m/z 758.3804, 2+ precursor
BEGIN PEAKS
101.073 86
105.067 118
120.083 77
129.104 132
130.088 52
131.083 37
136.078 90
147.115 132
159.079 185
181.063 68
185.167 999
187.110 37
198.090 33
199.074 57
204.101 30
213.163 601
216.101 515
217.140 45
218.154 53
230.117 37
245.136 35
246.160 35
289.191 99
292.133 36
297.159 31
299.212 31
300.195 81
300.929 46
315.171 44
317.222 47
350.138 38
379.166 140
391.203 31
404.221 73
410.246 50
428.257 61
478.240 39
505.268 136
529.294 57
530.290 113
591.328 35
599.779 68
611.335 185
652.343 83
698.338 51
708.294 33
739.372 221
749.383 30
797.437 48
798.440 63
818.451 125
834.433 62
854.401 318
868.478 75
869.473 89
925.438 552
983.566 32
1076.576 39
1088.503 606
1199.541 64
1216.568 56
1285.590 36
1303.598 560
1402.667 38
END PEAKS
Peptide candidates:
* IVSQYADSFTDAAK (confidence 99%)
Mods: none; Theoretical neutral mass: 1514.7253 Da; Explained intensity: 77%; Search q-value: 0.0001; Order taken from the database: none
Identified fragments: 101.073 -> immonium Q, 120.083 -> immonium F, 129.104 -> y1-H2O, 130.088 -> y1-NH3, 136.078 -> immonium Y, 147.115 -> y1, 185.167 -> a2, 187.110 -> VS internal, 198.090 -> SQ-H2O internal, 213.163 -> b2, 216.101 -> SQ internal, 218.154 -> y2, 289.191 -> y3, 292.133 -> QY internal, 297.159 -> VSQ-H2O internal, 300.195 -> b3, 315.171 -> VSQ internal, 350.138 -> YAD internal, 379.166 -> SQY internal, 404.221 -> y4, 410.246 -> b4-H2O, 428.257 -> b4, 505.268 -> y5, 599.779 -> y11-H2O++, 652.343 -> y6, 739.372 -> y7, 854.401 -> y8, 925.438 -> y9, 1088.503 -> y10, 1199.541 -> y11-NH3, 1216.568 -> y11, 1285.590 -> y12-H2O, 1303.598 -> y12, 1402.667 -> y13

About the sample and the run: For digestion, trypsin was used. Fragmentation: HCD; instrument: Q Exactive HF-X.